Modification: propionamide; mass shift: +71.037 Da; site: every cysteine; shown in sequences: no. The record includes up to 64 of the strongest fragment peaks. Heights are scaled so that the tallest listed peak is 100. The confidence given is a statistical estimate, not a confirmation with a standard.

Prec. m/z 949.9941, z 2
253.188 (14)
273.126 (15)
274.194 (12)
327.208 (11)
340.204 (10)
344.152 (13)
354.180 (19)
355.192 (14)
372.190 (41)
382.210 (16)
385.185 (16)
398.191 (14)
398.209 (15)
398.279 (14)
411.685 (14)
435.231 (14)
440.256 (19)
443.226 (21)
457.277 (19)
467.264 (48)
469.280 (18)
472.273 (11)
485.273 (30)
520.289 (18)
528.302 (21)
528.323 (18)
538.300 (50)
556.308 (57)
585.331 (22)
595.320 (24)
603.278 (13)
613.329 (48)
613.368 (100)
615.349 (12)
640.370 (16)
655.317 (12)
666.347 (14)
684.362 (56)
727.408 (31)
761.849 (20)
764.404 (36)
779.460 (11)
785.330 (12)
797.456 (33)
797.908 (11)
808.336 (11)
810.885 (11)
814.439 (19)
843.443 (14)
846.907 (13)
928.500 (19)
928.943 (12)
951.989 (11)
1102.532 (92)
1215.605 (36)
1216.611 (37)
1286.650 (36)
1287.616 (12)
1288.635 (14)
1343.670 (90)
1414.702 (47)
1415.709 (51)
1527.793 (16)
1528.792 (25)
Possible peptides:
  SAGGVLAGALCNSNPELVR: 99%
Mods: only the fixed ones
Chemical formula: C79H135N25O27S
Calculated monoisotopic mass: 1897.9680 Da
Error: +3.0 ppm
Matched intensity: 66%
Taxon: Homo sapiens
Neutral mass: 1897.974 Da
Marked peaks:
613.368: y5
1102.532: y9
1343.670: y12
556.308: b7
684.362: b9
1415.709: y13 13C
538.300: b7-H2O
613.329: b8
467.264: b6-H2O
1414.702: y13
372.190: b5
1216.611: y10 13C
1286.650: y11
764.404: y14 2+
1215.605: y10
797.456: b10
727.408: y6
485.273: b6
1528.792: y14 13C
595.320: b8-H2O
585.331: a8
457.277: a6
354.180: b5-H2O
814.439: y7
1527.793: y14
666.347: b9-H2O

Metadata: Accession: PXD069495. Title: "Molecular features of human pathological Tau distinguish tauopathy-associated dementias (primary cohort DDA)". The material is from Homo sapiens. Sample details: material: cerebral cortex; clinical group: Alzheimer disease; extract: sarkosyl-insoluble fraction. The protein sample was treated with trypsin for digestion. The measurements were made on timsTOF Pro.